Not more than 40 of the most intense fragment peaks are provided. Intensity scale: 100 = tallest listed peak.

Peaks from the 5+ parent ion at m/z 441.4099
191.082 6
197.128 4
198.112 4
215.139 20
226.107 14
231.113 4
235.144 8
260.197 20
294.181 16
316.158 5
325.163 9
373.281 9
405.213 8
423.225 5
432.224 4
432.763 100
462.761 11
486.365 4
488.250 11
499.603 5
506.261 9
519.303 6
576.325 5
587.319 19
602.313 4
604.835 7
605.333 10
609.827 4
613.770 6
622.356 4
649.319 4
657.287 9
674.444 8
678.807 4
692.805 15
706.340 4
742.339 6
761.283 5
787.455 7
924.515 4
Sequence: ASFNHFDKDHGGALGPEEFK [probable]
Molecular formula: C99H139N27O31
Mass error: +0.0 ppm
Share of listed intensity explained: 19%
Bond coverage: 6 of 19
Protein match: Alpha-actinin-4 (ACTN4, O43707)
Position in protein: 772-791
Precursor neutral mass: 2202.013 Da
Order taken from the database: A1-G12, P16-E17, F19-K20
Annotation: y2 = 294.181, y3 = 423.225, y5 = 649.319, y5++ = 325.163, y6 = 706.340, b12++ = 657.287, b13++ = 692.805, y3-H2O = 405.213, y5-H2O++ = 316.158
Probable second peptide in the scan: DGNLHEGDIILK [z=3] - y2 = 260.197, y3 = 373.281, y4 = 486.365, y7 = 787.455, y8 = 924.515

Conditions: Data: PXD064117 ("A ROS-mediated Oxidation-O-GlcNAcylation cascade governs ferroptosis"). Species of origin: Homo sapiens. Conditions of this sample: material: gel band of OGT protein; extract: SDS-PAGE in-gel trypsin digest. Enzyme used for proteolysis: trypsin. Acquisition: HCD on Orbitrap Fusion Lumos.